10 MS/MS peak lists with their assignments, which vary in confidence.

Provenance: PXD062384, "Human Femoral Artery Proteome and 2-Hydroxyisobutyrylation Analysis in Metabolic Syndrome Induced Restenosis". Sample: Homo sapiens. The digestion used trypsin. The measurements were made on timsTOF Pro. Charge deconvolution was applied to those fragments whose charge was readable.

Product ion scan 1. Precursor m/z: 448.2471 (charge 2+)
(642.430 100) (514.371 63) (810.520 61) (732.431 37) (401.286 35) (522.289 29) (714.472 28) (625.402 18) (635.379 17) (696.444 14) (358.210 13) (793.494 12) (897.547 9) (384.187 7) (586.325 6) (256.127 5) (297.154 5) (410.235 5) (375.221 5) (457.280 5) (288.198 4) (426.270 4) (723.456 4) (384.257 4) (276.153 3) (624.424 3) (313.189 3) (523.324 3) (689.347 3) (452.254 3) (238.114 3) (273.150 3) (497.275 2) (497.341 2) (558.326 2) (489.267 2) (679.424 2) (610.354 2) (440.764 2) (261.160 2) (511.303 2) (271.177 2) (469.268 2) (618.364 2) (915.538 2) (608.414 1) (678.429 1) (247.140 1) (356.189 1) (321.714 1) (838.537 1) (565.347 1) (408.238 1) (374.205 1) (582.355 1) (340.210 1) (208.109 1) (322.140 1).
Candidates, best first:
  YPIFVEK (confidence 0.65)
  anything else (confidence 0.35)
Fragment ions:
732.43  y6
522.29  y4
635.38  y5
375.22  y3
276.15  y2
356.19  b3-18
374.21  b3

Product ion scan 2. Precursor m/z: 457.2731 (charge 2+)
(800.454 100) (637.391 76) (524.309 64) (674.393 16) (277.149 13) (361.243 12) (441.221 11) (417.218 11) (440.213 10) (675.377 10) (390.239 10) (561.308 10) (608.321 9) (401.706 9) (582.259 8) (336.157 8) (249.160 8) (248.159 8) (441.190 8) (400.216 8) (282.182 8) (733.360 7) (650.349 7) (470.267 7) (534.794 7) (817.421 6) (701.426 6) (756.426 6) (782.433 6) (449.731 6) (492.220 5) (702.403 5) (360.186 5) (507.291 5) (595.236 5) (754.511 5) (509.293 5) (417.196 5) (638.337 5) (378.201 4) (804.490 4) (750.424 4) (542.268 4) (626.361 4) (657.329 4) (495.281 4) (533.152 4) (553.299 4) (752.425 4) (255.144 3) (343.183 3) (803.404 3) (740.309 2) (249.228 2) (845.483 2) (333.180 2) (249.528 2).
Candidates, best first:
  IYLYLTK (confidence 0.85)
  anything else (confidence 0.15)
Mass error: -0.4 ppm
Share of listed intensity explained: 50%
From protein: Glycine--tRNA ligase (GARS1, P41250)
Position in protein: 413-419
Fragment ions:
800.45  y6
637.39  y5
524.31  y4
361.24  y3
390.24  b3
249.16  a2
248.16  y2
782.43  y6-18
378.20  YLT internal
553.30  b4

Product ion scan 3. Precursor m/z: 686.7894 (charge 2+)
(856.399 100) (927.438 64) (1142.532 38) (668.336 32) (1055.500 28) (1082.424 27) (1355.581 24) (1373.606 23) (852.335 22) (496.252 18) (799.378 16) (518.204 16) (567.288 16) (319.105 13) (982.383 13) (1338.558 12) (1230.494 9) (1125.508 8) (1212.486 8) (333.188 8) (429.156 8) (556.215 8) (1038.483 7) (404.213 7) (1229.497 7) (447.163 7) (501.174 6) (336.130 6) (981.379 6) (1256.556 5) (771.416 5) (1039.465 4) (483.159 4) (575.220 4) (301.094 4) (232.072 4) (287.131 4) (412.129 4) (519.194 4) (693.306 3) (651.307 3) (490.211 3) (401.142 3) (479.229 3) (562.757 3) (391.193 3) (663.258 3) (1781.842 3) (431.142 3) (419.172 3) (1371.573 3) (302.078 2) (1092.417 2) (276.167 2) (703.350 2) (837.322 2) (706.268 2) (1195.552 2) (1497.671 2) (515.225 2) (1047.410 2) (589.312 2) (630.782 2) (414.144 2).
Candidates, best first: unknown

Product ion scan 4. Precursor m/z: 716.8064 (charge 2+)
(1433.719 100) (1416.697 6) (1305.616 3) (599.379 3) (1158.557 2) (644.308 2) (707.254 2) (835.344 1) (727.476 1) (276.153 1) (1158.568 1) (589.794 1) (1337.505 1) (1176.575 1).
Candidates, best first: unidentified

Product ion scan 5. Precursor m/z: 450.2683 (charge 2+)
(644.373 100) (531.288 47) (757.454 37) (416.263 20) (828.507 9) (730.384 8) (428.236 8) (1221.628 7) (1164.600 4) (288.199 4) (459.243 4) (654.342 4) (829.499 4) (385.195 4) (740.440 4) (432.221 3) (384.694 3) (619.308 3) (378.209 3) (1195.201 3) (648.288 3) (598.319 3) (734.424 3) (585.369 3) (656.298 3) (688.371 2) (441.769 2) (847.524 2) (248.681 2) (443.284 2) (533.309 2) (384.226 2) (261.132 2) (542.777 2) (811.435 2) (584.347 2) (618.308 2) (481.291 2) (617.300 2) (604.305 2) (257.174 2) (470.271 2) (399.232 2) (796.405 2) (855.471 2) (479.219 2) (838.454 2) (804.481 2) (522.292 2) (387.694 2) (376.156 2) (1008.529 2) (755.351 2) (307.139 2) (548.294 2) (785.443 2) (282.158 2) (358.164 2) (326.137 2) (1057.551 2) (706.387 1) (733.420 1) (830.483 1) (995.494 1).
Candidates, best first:
  AALLDQIR (confidence 0.98)
Mass error: -1.7 ppm
Share of listed intensity explained: 61%
From protein: Actin nucleation-promoting factor WASL (WASL, O00401)
Position in protein: 407-414
Fragment ions:
644.37  y5
531.29  y4
757.45  y6
416.26  y3
828.51  y7
288.20  y2
740.44  y6-17
399.23  y3-17

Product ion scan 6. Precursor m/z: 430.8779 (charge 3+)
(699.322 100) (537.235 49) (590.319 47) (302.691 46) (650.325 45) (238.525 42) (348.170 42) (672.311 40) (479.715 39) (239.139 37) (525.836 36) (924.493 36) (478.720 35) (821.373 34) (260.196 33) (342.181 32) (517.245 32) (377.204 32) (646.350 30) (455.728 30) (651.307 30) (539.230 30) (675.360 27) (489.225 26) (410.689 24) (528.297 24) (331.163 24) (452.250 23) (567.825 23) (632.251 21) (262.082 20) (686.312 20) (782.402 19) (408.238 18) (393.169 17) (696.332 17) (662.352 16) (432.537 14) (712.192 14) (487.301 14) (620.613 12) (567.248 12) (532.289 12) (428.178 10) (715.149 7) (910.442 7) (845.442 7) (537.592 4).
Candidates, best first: unknown

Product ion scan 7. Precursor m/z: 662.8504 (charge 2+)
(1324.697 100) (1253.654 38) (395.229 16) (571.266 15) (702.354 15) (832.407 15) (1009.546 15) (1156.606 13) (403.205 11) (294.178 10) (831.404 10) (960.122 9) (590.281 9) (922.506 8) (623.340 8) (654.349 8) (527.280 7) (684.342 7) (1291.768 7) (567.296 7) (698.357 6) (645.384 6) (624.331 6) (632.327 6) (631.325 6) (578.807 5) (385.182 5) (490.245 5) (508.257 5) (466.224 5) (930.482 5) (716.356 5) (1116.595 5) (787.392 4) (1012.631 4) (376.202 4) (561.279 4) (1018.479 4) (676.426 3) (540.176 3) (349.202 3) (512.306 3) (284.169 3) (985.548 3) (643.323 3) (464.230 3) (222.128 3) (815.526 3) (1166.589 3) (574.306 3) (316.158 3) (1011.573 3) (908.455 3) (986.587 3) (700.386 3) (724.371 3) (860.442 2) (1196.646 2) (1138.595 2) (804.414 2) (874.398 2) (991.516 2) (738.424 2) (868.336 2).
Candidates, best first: unidentified

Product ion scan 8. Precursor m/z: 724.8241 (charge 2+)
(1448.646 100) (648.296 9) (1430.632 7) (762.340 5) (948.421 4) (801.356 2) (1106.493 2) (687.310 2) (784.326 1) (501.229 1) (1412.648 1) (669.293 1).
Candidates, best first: unknown

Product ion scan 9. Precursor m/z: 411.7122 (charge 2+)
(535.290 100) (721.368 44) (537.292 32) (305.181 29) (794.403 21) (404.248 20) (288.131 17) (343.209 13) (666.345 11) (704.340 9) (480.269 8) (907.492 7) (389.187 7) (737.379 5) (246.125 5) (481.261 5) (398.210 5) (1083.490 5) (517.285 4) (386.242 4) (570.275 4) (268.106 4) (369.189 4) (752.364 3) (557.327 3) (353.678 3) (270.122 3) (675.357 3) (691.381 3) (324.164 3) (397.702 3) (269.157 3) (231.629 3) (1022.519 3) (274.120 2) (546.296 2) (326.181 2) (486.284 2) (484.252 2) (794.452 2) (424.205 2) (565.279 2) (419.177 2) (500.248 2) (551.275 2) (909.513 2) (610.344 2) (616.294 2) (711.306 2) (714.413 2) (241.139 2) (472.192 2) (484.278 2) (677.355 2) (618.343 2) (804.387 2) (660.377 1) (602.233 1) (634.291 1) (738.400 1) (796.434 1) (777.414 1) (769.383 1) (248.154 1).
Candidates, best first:
  TWMVGTK (confidence 0.65)
  anything else (confidence 0.35)
Fragment ions:
535.29  y5
721.37  y6
305.18  y3
404.25  y4
288.13  b2
704.34  y6-17
389.19  MVGT internal
517.29  y5-18
386.24  y4-18
270.12  b2-18
419.18  b3

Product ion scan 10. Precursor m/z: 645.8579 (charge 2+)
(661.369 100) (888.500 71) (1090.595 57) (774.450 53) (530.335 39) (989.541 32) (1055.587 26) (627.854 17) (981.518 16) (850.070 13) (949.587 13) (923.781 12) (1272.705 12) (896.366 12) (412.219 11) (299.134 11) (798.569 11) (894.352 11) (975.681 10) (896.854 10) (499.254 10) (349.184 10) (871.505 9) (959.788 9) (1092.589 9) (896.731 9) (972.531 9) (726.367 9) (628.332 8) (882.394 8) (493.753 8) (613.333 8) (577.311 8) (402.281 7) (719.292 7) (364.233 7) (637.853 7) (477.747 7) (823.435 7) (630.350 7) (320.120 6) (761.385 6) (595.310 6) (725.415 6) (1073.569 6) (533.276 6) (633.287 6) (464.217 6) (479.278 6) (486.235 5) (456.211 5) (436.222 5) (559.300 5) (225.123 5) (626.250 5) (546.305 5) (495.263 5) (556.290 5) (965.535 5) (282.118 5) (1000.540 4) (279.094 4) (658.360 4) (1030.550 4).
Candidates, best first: no reliable match